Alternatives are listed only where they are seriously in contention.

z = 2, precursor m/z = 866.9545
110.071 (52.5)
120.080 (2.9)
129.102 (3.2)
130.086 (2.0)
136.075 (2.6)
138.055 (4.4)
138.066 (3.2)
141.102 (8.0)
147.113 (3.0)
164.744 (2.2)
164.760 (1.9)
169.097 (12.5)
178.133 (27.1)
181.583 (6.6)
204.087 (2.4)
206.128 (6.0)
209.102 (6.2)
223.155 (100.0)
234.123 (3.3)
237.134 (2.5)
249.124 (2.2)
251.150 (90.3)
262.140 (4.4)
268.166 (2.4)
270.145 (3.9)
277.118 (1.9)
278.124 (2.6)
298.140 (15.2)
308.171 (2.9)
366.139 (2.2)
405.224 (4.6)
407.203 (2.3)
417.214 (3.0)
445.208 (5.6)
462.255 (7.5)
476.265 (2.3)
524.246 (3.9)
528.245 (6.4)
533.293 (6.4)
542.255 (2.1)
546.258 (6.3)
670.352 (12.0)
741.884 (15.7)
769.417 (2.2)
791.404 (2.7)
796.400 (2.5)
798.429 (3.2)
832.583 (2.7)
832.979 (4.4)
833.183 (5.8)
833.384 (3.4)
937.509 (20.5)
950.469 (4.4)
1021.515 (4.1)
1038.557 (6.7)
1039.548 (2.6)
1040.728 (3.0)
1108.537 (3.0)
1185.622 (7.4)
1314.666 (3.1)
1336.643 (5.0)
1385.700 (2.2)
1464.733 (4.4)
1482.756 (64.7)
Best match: HLPAEFTPAVHASLDK (99%)
Modifications: none
Molecular formula: C79H121N21O23
Error: +0.0 ppm
Share of listed intensity explained: 79%
Bonds covered: 13 of 15
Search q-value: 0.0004
Protein: Hemoglobin subunit alpha (HBA1, P69905)
Location: 113-128
Species: Homo sapiens
Identified fragments: 223.155 -> a2 | 251.150 -> b2 | 1482.756 -> y14 | 110.071 -> immonium H | 937.509 -> y9 | 741.884 -> y14^2 | 298.140 -> internal-PAE | 169.097 -> internal-PA | 670.352 -> y6 | 141.102 -> internal-PA-28 | 462.255 -> y4 | 1185.622 -> y11 | 1038.557 -> y10 | 533.293 -> y5 | 546.258 -> internal-PAEFT | 209.102 -> internal-HA | 445.208 -> internal-PAEF | 405.224 -> internal-PAVH | 262.140 -> y2 | 270.145 -> internal-TPA | 798.429 -> y15^2 | 129.102 -> y1-18 | 1314.666 -> y12 | 147.113 -> y1 | 417.214 -> internal-FTPA | 308.171 -> internal-AVH | 120.080 -> immonium F | 796.400 -> b7 | 237.134 -> internal-VH | 268.166 -> internal-PAV | 769.417 -> y7 | 1385.700 -> y13 | 249.124 -> internal-FT | 130.086 -> y1-17 | 277.118 -> internal-EF

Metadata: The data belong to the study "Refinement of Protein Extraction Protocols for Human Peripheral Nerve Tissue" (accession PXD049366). The origin of the sample is Homo sapiens. Recorded for this sample: material: sural nerve tissue, fresh frozen; extract: RIPA buffer then 8 M urea, Bullet Blender; dose: 10000 µg tissue. Digestion of the proteins employed trypsin. Fragmentation: HCD; instrument: Orbitrap Eclipse.